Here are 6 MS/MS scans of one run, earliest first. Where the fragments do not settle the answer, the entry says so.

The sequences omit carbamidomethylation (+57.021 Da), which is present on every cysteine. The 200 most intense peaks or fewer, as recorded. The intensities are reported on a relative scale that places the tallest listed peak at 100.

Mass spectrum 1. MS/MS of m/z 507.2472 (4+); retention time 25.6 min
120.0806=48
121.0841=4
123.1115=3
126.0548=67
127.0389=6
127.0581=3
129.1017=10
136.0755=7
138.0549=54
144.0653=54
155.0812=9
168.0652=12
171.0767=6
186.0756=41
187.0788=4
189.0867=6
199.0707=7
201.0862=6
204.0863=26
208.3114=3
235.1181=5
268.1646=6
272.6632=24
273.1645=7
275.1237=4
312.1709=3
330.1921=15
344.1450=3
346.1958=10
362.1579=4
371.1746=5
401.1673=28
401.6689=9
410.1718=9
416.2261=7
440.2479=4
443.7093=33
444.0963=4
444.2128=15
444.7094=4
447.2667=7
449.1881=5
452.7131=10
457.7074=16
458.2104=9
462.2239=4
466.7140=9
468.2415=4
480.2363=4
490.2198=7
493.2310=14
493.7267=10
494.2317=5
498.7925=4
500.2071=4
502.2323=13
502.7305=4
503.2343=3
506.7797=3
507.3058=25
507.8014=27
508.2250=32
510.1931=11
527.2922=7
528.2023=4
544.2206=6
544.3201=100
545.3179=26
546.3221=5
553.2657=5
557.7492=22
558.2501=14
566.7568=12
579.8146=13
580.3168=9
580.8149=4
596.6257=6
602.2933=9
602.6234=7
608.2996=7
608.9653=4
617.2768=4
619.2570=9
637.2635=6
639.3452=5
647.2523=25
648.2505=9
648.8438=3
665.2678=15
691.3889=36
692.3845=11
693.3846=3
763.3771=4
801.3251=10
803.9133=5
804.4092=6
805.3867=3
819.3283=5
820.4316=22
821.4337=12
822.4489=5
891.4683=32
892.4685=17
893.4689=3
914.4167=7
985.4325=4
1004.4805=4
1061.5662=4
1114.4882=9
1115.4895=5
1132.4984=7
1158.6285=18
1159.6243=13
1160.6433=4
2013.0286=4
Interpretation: ESSSHHPGIAEFPSRGK with O-linked sugar of composition HexNAc1 (+203.079 Da); the site is not settled, 0.90
Identified fragments:
* 544.3201 = y5
* 144.0653 = oxonium HexNAc fragment
* 138.0549 = oxonium HexNAc fragment
* 120.0806 = immonium F
* 186.0756 = oxonium HexNAc-H2O
* 691.3889 = y6
* 891.4683 = y8
* 401.1673 = b8-18^2
* 204.0863 = oxonium HexNAc
* 647.2523 = b6-18
* 272.6632 = y5^2
* 820.4316 = y7
* 557.7492 = b11-18^2
* 1158.6285 = y11
* 892.4685 = y8 M+1
* 457.7074 = b9-18^2
* 665.2678 = b6
* 493.2310 = b10-18^2
* 558.2501 = b11-18^2 M+1
* 1159.6243 = y11 M+1
* 579.8146 = y11^2
* 502.2323 = b10^2
* 566.7568 = b11^2
* 168.0652 = oxonium HexNAc-2H2O
* 821.4337 = y7 M+1
* 510.1931 = b5-18
* 129.1017 = y1-18
* 346.1958 = y6^2
* 801.3251 = b8-18
* 401.6689 = b8-18^2 M+1
* 155.0812 = internal PG
* 410.1718 = b8^2
* 648.2505 = b6-18 M+1
* 458.2104 = b9-18^2 M+1
* 466.7140 = b9^2
* 580.3168 = y11^2 M+1
* 1114.4882 = b11-18
* 1132.4984 = b11
* 914.4167 = b9-18
* 447.2667 = y4
* 199.0707 = b2-18
* 527.2922 = y5-17
* 608.2996 = Y0^3
* 273.1645 = y5^2 M+1
* 804.4092 = y15^2 M+1
* 189.0867 = a2
* 201.0862 = internal AE
* 268.1646 = internal PGI
* 637.2635 = a6
* 1115.4895 = b11-18 M+1
* 449.1881 = internal SSHH
* 803.9133 = y15^2
* 235.1181 = internal HP
* 639.3452 = y12-18^2
* 819.3283 = b8
* 362.1579 = internal SHH
* 528.2023 = b5
* 275.1237 = internal HH
* 1061.5662 = y10
* 187.0788 = oxonium HexNAc-H2O M+1
* 500.2071 = a5
* 121.0841 = immonium F M+1
* 580.8149 = y11^2 M+2
* 502.7305 = b10^2 M+1
* 468.2415 = internal PGIAE
* 893.4689 = y8 M+2
* 344.1450 = internal SHH-18
* 503.2343 = b10^2 M+2

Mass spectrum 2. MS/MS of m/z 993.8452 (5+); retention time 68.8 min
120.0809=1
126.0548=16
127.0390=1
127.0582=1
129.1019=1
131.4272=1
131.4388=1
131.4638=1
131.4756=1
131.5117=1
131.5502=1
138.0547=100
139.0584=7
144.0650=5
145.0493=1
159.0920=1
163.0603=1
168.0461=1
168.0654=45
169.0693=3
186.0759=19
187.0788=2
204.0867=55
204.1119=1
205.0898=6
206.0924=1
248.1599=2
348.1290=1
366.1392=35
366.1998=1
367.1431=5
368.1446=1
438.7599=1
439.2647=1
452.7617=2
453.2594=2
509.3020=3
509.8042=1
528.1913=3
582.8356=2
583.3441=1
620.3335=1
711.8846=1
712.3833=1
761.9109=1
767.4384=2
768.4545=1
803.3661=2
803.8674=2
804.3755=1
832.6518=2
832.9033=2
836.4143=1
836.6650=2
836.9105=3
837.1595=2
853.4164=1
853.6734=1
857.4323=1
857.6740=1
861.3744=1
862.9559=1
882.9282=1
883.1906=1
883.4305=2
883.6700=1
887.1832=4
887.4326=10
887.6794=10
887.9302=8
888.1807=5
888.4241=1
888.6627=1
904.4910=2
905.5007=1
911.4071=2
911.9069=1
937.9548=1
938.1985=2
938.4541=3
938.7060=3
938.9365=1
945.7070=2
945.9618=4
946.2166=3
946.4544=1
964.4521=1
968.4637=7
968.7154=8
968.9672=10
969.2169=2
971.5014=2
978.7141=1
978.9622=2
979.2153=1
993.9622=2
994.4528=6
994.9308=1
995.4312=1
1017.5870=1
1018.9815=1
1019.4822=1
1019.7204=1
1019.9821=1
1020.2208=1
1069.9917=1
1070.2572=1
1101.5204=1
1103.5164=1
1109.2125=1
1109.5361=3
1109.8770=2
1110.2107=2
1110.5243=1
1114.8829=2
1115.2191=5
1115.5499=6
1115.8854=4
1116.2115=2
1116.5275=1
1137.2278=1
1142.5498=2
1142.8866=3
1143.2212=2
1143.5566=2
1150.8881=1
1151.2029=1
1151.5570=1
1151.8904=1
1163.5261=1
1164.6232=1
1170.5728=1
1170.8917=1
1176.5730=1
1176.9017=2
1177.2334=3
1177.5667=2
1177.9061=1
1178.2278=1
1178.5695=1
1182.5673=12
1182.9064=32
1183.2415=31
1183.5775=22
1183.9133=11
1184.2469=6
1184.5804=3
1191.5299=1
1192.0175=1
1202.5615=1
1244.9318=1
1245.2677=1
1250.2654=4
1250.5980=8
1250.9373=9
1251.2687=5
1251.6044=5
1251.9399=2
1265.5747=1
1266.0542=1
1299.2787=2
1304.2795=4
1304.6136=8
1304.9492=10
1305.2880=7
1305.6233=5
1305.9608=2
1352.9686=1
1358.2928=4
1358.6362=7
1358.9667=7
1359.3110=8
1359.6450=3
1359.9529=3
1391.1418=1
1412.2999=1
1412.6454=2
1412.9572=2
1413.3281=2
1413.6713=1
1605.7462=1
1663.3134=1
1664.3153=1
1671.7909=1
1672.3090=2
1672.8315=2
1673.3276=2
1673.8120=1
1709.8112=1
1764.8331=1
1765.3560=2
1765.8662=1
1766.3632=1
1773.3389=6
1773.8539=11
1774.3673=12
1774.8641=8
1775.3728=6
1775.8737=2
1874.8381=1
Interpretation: ILRQQQHLFGSNVTDCSGNFCLFRSETK with an N-glycan of composition HexNAc4Hex5 (+1622.582 Da); the site is not settled, 0.90
Identified fragments:
* 138.0547 = oxonium HexNAc fragment
* 204.0867 = oxonium HexNAc
* 168.0654 = oxonium HexNAc-2H2O
* 366.1392 = oxonium HexHexNAc
* 1182.9064 = Y1^3 M+1
* 1183.2415 = Y1^3 M+2
* 1183.5775 = Y1^3 M+3
* 186.0759 = oxonium HexNAc-H2O
* 1182.5673 = Y1^3
* 1774.3673 = Y1^2 M+2
* 1773.8539 = Y1^2 M+1
* 887.4326 = Y1^4 M+1
* 887.6794 = Y1^4 M+2
* 1304.9492 = Y3^3 M+2
* 1250.9373 = Y2^3 M+2
* 887.9302 = Y1^4 M+3
* 1774.8641 = Y1^2 M+3
* 1304.6136 = Y3^3 M+1
* 1250.5980 = Y2^3 M+1
* 1359.3110 = Y4^3 M+3
* 139.0584 = oxonium HexNAc fragment M+1
* 1358.9667 = Y4^3 M+2
* 1358.6362 = Y4^3 M+1
* 1305.2880 = Y3^3 M+3
* 1773.3389 = Y1^2
* 1115.5499 = Y0^3 M+2
* 205.0898 = oxonium HexNAc M+1
* 1251.2687 = Y2^3 M+3
* 367.1431 = oxonium HexHexNAc M+1
* 144.0650 = oxonium HexNAc fragment
* 1115.2191 = Y0^3 M+1
* 1115.8854 = Y0^3 M+3
* 1250.2654 = Y2^3
* 887.1832 = Y1^4
* 1304.2795 = Y3^3
* 1358.2928 = Y4^3
* 169.0693 = oxonium HexNAc-2H2O M+1
* 836.9105 = Y0^4 M+2
* 509.3020 = b8^2
* 528.1913 = oxonium Hex2HexNAc
* 1114.8829 = Y0^3
* 452.7617 = b7^2
* 1412.6454 = Y5^3 M+1
* 836.6650 = Y0^4 M+1
* 248.1599 = y2
* 837.1595 = Y0^4 M+3
* 803.3661 = y13^2
* 911.4071 = y15^2
* 582.8356 = b9^2
* 803.8674 = y13^2 M+1
* 767.4384 = b6
* 187.0788 = oxonium HexNAc-H2O M+1
* 453.2594 = b7^2 M+1
* 1017.5870 = b8
* 1671.7909 = Y0^2
* 509.8042 = b8^2 M+1
* 911.9069 = y15^2 M+1
* 1605.7462 = y13
* 836.4143 = Y0^4
* 1412.2999 = Y5^3
* 1163.5261 = y20^2
* 129.1019 = y1-18
* 368.1446 = oxonium HexHexNAc M+2
* 804.3755 = y13^2 M+2
* 206.0924 = oxonium HexNAc M+2

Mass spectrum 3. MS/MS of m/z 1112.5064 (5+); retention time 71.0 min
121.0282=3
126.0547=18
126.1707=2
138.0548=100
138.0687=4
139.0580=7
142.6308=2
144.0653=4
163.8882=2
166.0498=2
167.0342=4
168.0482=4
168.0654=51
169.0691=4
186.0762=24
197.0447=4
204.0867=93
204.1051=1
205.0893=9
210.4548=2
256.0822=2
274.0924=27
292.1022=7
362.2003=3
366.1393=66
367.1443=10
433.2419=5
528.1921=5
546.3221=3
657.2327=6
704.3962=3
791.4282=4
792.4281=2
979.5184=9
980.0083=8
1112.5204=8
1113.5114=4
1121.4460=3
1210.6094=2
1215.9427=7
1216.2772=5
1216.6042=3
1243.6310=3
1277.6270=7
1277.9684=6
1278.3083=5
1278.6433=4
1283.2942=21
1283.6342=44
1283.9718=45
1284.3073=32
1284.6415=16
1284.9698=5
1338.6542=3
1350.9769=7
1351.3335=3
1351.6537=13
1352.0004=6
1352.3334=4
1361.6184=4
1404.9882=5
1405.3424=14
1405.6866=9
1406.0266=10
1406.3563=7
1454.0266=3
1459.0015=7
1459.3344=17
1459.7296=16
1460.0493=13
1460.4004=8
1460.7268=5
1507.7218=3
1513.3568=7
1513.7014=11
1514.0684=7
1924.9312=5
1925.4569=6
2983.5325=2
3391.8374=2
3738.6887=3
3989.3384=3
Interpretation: no confident match

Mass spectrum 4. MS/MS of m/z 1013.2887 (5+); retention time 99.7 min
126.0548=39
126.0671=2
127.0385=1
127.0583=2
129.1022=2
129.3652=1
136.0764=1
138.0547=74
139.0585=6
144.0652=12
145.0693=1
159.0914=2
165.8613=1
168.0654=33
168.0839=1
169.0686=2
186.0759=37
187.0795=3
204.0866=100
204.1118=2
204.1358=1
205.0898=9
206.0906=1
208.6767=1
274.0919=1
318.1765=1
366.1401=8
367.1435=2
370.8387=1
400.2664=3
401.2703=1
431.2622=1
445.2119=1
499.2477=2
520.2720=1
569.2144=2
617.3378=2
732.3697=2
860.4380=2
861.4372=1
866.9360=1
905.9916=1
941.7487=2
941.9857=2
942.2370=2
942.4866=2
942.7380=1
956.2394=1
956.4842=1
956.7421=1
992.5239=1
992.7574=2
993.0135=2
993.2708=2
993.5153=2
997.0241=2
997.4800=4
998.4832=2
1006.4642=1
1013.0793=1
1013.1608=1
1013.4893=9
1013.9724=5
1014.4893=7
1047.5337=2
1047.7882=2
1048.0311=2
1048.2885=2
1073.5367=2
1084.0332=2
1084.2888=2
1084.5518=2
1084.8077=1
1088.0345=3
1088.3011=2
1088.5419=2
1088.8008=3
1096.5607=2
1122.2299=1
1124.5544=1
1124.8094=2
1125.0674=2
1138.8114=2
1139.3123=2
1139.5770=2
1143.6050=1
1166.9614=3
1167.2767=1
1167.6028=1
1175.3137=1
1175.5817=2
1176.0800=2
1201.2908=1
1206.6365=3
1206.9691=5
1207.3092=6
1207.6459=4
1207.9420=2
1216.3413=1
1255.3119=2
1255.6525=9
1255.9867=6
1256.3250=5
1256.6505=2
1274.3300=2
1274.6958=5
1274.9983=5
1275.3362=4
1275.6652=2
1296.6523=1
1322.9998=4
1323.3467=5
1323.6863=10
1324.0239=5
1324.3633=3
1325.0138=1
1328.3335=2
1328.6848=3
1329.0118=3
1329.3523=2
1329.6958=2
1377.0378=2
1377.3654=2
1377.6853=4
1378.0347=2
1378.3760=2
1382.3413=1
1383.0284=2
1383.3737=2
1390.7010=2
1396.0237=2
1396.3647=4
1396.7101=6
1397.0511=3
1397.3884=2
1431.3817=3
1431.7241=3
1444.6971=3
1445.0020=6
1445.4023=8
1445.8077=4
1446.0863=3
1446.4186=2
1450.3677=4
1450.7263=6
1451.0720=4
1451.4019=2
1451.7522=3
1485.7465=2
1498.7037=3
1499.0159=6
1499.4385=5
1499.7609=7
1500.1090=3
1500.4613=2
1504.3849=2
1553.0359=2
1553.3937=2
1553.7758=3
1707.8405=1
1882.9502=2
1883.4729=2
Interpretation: TKPREEQFN[Glycan:HexNAc5Hex3Fuc1]STFRVVSVLTVVHQDWLNGK, 0.90
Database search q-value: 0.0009
Species: Homo sapiens
Identified fragments:
* 204.0866 = oxonium HexNAc
* 138.0547 = oxonium HexNAc fragment
* 186.0759 = oxonium HexNAc-H2O
* 168.0654 = oxonium HexNAc-2H2O
* 144.0652 = oxonium HexNAc fragment
* 1255.6525 = Y1+Fuc^3 M+1
* 205.0898 = oxonium HexNAc M+1
* 366.1401 = oxonium HexHexNAc
* 1207.3092 = Y1^3 M+2
* 1255.9867 = Y1+Fuc^3 M+2
* 139.0585 = oxonium HexNAc fragment M+1
* 1206.9691 = Y1^3 M+1
* 1256.3250 = Y1+Fuc^3 M+3
* 997.4800 = y8
* 1207.6459 = Y1^3 M+3
* 1322.9998 = Y2+Fuc^3
* 187.0795 = oxonium HexNAc-H2O M+1
* 1328.6848 = y23-18^2
* 1206.6365 = Y1^3
* 1255.3119 = Y1+Fuc^3
* 617.3378 = y5
* 169.0686 = oxonium HexNAc-2H2O M+1
* 998.4832 = y8 M+1
* 1096.5607 = y9
* 367.1435 = oxonium HexHexNAc M+1
* 1390.7010 = b24-18^2
* 732.3697 = y6
* 860.4380 = y7
* 129.1022 = y1-18
* 1328.3335 = Y3^3
* 159.0914 = immonium W
* 499.2477 = y8^2
* 1274.3300 = Y2^3
* 941.7487 = Y1+Fuc^4
* 318.1765 = y3
* 204.1358 = y2
* 1296.6523 = y11
* 206.0906 = oxonium HexNAc M+2
* 992.5239 = Y2+Fuc^4
* 1382.3413 = Y4^3
* 431.2622 = y4
* 145.0693 = oxonium HexNAc fragment M+1
* 861.4372 = y7 M+1

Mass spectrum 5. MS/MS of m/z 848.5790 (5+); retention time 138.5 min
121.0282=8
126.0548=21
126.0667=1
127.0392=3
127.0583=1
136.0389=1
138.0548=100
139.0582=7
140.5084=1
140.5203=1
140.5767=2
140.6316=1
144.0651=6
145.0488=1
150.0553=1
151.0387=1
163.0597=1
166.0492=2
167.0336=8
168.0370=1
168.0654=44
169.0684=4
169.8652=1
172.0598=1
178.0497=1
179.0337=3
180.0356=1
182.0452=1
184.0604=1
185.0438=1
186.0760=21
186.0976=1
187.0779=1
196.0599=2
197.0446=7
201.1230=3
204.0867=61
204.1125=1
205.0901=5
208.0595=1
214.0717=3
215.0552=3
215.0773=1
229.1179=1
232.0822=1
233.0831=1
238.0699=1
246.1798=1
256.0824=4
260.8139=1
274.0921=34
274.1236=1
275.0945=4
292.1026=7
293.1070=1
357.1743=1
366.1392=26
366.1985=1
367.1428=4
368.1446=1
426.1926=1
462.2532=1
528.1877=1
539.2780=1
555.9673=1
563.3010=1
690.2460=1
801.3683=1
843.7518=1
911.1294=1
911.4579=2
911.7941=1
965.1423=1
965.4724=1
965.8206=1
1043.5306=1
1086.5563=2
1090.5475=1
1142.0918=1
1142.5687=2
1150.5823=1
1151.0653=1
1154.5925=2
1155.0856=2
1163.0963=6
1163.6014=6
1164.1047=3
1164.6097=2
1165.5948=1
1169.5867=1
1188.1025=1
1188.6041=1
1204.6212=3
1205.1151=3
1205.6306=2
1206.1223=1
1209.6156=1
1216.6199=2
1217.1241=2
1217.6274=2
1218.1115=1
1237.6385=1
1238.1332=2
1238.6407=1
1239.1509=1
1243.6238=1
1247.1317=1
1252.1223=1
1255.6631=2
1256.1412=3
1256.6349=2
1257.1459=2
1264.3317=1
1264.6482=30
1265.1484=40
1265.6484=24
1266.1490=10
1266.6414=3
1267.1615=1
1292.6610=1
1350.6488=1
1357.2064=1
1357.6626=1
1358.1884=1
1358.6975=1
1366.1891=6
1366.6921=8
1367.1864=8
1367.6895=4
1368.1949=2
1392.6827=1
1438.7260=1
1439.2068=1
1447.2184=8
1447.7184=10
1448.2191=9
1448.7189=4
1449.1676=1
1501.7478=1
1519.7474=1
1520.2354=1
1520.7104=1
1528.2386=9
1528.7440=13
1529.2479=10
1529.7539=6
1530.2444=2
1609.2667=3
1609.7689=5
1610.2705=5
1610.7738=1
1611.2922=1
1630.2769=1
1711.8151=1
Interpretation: unidentified

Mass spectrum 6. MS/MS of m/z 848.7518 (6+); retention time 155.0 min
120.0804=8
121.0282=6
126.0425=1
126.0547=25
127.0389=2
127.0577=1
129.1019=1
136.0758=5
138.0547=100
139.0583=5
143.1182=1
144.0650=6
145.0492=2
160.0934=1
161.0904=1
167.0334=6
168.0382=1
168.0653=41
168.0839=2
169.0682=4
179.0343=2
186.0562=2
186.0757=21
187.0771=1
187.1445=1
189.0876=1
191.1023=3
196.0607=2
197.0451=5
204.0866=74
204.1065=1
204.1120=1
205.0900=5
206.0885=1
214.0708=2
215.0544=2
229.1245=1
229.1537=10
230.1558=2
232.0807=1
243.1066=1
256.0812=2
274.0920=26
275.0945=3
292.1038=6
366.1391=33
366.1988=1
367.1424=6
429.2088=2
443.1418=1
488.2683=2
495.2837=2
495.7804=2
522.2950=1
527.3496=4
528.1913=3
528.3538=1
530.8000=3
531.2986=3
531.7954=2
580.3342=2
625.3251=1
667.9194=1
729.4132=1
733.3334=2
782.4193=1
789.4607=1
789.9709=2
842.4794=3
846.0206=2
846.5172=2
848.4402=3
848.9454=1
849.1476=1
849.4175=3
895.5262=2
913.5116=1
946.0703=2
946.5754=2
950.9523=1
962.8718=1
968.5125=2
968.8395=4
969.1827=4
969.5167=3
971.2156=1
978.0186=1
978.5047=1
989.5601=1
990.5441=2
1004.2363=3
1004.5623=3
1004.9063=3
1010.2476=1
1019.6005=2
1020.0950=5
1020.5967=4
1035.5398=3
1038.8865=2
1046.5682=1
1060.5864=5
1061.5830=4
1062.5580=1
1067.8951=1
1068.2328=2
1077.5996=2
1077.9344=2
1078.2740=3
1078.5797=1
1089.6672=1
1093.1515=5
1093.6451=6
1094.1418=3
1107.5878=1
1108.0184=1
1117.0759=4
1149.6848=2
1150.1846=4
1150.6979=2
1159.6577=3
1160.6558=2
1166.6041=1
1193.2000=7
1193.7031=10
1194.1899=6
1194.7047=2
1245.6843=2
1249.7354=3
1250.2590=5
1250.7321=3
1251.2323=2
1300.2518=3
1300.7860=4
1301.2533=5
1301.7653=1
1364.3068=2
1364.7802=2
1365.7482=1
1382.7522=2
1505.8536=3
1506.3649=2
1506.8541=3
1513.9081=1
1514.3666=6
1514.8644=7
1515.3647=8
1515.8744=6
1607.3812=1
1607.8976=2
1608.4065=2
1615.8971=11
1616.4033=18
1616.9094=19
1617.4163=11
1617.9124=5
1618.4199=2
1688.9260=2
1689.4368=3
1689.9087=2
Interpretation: VSN[Glycan:HexNAc4Hex5Fuc1NeuAc1]QTLSLFFTVLQDVPVRDLKPAIVK, 0.90
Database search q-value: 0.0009
Species: Homo sapiens
Identified fragments:
* 138.0547 = oxonium HexNAc fragment
* 204.0866 = oxonium HexNAc
* 168.0653 = oxonium HexNAc-2H2O
* 366.1391 = oxonium HexHexNAc
* 274.0920 = oxonium NeuAc-H2O
* 186.0757 = oxonium HexNAc-H2O
* 1616.9094 = Y1^2 M+2
* 1616.4033 = Y1^2 M+1
* 1617.4163 = Y1^2 M+3
* 1615.8971 = Y1^2
* 1193.7031 = y21^2 M+1
* 229.1537 = y2-17
* 1515.3647 = Y0^2 M+2
* 120.0804 = immonium F
* 1193.2000 = y21^2
* 1514.8644 = Y0^2 M+1
* 1093.6451 = y19^2 M+1
* 1514.3666 = Y0^2
* 367.1424 = oxonium HexHexNAc M+1
* 144.0650 = oxonium HexNAc fragment
* 1515.8744 = Y0^2 M+3
* 292.1038 = oxonium NeuAc
* 139.0583 = oxonium HexNAc fragment M+1
* 205.0900 = oxonium HexNAc M+1
* 1093.1515 = y19^2
* 1020.0950 = y18^2 M+1
* 1150.1846 = y20^2 M+1
* 1020.5967 = y18^2 M+2
* 169.0682 = oxonium HexNAc-2H2O M+1
* 527.3496 = y5
* 1094.1418 = y19^2 M+2
* 1689.4368 = Y1+Fuc^2 M+1
* 1300.2518 = y23^2
* 275.0945 = oxonium NeuAc-H2O M+1
* 1078.2740 = Y1^3 M+2
* 1249.7354 = y22^2
* 528.1913 = oxonium Hex2HexNAc
* 1019.6005 = y18^2
* 846.5172 = y15^2 M+1
* 946.5754 = y17^2 M+1
* 1077.5996 = Y1^3
* 1364.3068 = y24^2
* 1077.9344 = Y1^3 M+1
* 230.1558 = y2-17 M+1
* 1688.9260 = Y1+Fuc^2
* 429.2088 = b4
* 1149.6848 = y20^2
* 946.0703 = y17^2
* 990.5441 = b9
* 846.0206 = y15^2
* 1382.7522 = b25-18^2
* 187.0771 = oxonium HexNAc-H2O M+1
* 667.9194 = y12^2
* 625.3251 = b6-18
* 789.4607 = y14^2
* 528.3538 = y5 M+1
* 129.1019 = y1-18
* 243.1066 = internal NQ

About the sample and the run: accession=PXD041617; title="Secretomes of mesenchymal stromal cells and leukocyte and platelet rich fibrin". Sample origin: Homo sapiens. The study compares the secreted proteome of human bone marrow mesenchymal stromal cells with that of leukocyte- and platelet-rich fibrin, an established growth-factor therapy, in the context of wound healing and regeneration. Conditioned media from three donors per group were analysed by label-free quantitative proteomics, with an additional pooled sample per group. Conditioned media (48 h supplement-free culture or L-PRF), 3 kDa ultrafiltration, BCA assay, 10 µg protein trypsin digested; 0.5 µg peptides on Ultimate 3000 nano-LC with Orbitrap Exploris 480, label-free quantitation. Recorded for this sample: material: L-PRF conditioned medium; extract: conditioned medium, 3 kDa ultrafiltration. The protease here was trypsin. Fragment ions were generated by HCD.